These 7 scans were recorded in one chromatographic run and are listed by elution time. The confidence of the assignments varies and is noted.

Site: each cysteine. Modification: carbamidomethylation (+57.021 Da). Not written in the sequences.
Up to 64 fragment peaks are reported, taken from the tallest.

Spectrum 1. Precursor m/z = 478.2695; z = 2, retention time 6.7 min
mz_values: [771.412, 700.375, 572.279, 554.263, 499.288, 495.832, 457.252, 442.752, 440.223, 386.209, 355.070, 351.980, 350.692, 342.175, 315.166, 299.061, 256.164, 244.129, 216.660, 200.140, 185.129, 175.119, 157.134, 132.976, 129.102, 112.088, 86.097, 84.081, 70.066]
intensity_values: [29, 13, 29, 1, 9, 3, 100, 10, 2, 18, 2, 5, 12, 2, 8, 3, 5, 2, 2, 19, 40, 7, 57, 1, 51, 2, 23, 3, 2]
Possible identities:
1. ALAKDPNAR (prob. 0.95)
Modifications: none | Formula: C40H70N14O13 | Bond coverage: 6 of 8 | Protein: non-specific serine/threonine protein kinase (FRAAL0051, Q0RUK5) | Position in protein: 246-254 | Order not shown by the fragments: P6-A8
Ions assigned: Imm-P at 70.066, Imm-K-NH3 at 84.081, Imm-L/I at 86.097, Imm-R-NH3 at 112.088, a2 at 157.134, y1 at 175.119, b2 at 185.129, int AK at 200.140, int KD at 244.129, b3 at 256.164, int AKD at 315.166, y6-NH3^2+ at 342.175, y6^2+ at 350.692, y7^2+ at 386.209, y4-NH3 at 440.223, y8^2+ at 442.752, y4 at 457.252, b5 at 499.288, y5-H2O at 554.263, y5 at 572.279, y6 at 700.375, y7 at 771.412

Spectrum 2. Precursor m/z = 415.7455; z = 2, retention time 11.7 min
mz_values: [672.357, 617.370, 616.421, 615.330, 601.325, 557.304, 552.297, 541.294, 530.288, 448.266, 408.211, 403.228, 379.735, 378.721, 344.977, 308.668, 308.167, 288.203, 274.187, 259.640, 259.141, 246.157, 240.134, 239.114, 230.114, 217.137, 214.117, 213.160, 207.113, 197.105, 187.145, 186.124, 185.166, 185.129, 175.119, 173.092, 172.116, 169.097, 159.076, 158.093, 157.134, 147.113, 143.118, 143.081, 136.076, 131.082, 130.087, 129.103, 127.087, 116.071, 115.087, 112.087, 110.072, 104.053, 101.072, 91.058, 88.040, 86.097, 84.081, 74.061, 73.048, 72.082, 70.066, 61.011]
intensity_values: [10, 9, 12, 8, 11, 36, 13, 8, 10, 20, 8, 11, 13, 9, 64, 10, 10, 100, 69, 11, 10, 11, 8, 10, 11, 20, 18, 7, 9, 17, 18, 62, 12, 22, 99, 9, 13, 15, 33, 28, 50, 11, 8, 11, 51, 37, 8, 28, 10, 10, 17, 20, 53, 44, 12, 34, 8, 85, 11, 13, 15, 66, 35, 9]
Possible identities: unidentified

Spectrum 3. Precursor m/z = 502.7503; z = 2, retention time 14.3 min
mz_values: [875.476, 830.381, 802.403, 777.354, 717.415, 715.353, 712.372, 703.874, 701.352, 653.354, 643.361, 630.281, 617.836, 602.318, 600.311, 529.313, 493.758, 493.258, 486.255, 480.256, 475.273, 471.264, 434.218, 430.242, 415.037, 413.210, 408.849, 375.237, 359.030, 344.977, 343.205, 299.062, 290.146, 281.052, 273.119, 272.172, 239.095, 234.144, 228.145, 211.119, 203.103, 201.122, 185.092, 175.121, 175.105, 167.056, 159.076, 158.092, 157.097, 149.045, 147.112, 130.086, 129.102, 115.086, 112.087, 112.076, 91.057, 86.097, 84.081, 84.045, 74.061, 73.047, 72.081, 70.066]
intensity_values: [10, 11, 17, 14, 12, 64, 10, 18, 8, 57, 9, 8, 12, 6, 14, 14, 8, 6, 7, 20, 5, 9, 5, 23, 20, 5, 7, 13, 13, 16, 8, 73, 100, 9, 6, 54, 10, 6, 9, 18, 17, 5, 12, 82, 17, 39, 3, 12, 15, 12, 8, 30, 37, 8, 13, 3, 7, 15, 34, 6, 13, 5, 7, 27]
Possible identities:
1. ARFGAPDDR (prob. 0.55)
Ions assigned: Imm-P at 70.066, Imm-R-NH3 at 112.087, y1-NH3 at 158.092, y1 at 175.121, b2-NH3 at 211.119, b2 at 228.145, y2-NH3 at 273.119, y2 at 290.146, y6 at 630.281, b7 at 715.353, y7 at 777.354, b8 at 830.381

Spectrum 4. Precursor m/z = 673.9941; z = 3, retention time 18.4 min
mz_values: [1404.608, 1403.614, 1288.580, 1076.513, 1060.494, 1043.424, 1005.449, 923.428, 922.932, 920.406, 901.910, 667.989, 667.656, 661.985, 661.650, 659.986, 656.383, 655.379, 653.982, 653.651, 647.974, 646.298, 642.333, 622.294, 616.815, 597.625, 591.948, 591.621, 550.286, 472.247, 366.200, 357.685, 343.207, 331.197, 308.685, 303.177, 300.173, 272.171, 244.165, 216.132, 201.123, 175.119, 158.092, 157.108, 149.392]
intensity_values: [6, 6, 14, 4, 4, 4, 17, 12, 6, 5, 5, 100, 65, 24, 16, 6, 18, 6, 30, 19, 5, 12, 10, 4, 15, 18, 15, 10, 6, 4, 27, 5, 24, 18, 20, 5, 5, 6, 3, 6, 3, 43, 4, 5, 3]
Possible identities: no confident match

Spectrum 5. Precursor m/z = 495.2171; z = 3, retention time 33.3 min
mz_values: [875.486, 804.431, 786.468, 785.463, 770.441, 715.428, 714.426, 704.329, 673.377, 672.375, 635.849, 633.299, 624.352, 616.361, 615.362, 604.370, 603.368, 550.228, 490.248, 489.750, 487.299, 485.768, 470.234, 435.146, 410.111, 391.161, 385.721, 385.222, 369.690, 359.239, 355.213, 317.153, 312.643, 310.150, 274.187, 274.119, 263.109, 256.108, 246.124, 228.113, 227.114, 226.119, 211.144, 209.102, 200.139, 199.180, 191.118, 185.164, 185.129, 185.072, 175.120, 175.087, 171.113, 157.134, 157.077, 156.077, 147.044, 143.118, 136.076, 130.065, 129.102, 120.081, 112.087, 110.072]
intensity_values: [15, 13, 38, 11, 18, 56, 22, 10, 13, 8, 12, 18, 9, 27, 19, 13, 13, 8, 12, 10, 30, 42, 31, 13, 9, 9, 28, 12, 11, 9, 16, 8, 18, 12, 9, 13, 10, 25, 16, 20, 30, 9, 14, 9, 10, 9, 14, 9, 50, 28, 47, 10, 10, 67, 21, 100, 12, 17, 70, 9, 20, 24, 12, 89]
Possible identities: none found

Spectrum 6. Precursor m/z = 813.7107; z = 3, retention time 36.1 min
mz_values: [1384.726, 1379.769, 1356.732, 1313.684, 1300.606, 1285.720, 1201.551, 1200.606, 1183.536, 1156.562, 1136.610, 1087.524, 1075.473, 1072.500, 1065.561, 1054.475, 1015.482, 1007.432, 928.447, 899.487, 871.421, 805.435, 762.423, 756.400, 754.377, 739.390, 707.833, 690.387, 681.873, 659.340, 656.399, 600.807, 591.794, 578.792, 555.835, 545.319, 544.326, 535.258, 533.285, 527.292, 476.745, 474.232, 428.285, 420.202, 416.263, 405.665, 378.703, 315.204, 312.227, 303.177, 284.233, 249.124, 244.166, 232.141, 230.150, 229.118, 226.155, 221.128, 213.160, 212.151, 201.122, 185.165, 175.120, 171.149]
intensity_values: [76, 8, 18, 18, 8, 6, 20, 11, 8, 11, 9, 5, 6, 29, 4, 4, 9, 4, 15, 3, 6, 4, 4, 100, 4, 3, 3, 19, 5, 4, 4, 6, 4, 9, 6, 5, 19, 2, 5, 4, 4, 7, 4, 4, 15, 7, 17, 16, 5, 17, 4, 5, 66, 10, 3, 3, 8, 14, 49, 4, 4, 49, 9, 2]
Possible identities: no reliable match
Seems to contain ions of: TFPGDRPTNTLLAPK, charge 2, m/z 814.44; its peaks: y2 at 244.166, b2 at 249.124, y3 at 315.204, y4 at 428.285, b10 at 1087.524, b11 at 1200.606, b12 at 1313.684, y13 at 1379.769, b13 at 1384.726

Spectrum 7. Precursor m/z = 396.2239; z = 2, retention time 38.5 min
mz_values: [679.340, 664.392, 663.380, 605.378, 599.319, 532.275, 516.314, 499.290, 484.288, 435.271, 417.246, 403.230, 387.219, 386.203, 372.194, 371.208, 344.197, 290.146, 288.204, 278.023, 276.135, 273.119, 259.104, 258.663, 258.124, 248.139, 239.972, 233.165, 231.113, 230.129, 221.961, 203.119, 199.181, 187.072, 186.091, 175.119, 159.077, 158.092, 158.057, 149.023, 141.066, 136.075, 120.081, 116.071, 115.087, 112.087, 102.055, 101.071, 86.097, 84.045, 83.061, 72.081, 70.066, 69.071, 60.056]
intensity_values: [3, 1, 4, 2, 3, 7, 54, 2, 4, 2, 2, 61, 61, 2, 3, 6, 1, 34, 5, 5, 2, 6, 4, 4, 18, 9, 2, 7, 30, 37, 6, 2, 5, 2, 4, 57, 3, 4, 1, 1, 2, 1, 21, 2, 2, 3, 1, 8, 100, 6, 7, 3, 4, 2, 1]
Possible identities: unassigned

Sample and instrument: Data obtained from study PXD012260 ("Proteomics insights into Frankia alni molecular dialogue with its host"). The biological source of the sample is Frankia alni ACN14a. Recorded for this sample: strain: ACN14a. Proteolysis was carried out with trypsin. The spectra were recorded on Q Exactive.